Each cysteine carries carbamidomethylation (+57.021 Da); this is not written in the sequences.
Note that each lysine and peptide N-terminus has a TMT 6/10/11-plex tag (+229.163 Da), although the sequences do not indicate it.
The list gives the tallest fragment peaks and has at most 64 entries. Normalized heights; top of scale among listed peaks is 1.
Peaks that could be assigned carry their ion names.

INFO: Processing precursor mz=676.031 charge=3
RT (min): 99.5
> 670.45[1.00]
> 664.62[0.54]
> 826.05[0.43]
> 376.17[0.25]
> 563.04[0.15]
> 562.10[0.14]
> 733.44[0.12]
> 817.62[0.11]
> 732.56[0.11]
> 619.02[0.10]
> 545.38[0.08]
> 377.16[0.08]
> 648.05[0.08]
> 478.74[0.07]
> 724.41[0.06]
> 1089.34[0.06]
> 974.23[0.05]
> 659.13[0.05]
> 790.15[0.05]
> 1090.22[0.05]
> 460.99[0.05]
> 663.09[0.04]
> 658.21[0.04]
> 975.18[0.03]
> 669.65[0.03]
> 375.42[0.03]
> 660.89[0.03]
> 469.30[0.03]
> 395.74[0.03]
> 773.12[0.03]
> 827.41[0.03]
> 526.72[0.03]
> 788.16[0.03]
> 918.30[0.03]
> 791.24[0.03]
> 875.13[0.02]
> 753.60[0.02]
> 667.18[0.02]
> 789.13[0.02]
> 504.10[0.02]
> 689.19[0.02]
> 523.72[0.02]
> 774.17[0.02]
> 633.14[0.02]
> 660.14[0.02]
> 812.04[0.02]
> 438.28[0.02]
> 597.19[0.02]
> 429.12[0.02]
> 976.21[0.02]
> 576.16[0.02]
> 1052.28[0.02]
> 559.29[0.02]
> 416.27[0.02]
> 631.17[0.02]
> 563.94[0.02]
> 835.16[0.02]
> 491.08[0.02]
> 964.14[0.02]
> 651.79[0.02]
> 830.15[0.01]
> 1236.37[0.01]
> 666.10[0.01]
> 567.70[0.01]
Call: unidentified
Neutral mass: 2025.071 Da

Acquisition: The sample was obtained from Mus musculus. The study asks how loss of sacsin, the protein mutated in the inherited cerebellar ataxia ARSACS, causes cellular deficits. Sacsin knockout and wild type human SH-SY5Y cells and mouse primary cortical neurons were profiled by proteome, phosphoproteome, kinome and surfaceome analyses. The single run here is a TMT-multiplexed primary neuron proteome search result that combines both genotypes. Proteins were subjected to digestion with trypsin. Tandem mass spectra were obtained by CID. Low-resolution MS/MS; allow 0.5 m/z on fragment masses.